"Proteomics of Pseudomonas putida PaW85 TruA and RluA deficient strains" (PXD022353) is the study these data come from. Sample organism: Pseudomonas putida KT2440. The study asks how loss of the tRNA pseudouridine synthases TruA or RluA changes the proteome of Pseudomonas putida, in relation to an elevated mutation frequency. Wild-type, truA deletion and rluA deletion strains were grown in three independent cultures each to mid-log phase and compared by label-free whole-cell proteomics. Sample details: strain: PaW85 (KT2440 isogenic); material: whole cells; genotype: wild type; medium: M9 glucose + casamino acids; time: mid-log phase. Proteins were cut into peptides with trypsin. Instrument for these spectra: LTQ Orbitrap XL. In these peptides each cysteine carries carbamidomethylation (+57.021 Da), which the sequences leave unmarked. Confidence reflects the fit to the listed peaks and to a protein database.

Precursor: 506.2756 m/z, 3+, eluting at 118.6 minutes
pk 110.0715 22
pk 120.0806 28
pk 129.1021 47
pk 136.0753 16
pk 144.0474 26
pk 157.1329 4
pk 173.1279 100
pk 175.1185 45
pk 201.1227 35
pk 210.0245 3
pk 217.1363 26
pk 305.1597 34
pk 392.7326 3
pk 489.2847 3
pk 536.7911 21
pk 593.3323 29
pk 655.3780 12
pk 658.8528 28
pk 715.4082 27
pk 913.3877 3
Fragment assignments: 175.1185: y1; 715.4082: y6; 536.7911: y9^2; 593.3323: y10^2; 658.8528: y11^2; 201.1227: b2; 173.1279: a2
Proposed peptide: SLMLNDKGQLLER
ID confidence: possible, 60%
Other candidates: SLMINDKGQLLER [unlikely, 30%]
Precursor neutral mass: 1515.805 Da